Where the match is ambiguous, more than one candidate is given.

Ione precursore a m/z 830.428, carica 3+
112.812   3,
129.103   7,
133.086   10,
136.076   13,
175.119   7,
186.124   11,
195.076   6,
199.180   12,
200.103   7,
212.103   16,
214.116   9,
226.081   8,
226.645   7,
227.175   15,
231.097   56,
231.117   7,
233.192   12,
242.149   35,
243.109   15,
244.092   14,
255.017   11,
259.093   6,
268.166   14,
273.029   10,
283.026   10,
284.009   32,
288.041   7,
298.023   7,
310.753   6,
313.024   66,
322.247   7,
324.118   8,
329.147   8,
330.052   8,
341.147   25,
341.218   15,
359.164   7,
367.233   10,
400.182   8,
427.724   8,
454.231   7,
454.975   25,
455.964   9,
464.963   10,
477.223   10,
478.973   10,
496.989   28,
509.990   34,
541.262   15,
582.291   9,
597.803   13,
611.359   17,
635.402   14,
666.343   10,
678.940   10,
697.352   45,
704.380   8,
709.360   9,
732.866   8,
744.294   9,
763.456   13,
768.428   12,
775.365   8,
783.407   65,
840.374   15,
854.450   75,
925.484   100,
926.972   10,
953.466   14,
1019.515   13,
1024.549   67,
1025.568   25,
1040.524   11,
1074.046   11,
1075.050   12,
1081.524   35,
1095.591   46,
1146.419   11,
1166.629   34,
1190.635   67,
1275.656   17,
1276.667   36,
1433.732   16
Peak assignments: 175.119 -> y1 +R | 611.359 -> y5 | 783.407 -> y7 +GD | 854.450 -> y8 +A | 427.724 -> y8++ | 925.484 -> y9 +A | 1024.549 -> y10 +V | 1095.591 -> y11 +A | 1166.629 -> y12 +A | 704.380 -> y14++ +IQ | 768.428 -> y15++ +Q | 212.103 -> b2 +NP | 341.147 -> b3 +E | 454.231 -> b4 +L | 582.291 -> b5 +Q | 840.374 -> b7 +EE | 953.466 -> b8 +L | 1081.524 -> b9 +Q | 709.360 -> y6-NH3 | 1276.667 -> y13-H2O | 195.076 -> b2-NH3 | 324.118 -> b3-NH3 | 200.103 -> int(AAG) | 242.149 -> int(AAV) | 244.092 -> int(AGD)
Best hit: NPELQEELQIQAAVAAGDVHTVR with an M+1 precursor
Match confidence: probable
Modified residues: none | Chemical formula: C106H174N32O37 | Calculated monoisotopic mass: 2487.2718 Da | Intensity explained: 43% | Measured neutral mass: 2488.262 Da (M+1 peak)

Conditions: In terms of species, the sample is from Homo sapiens. Proteins were digested with trypsin. The fragmentation method was HCD.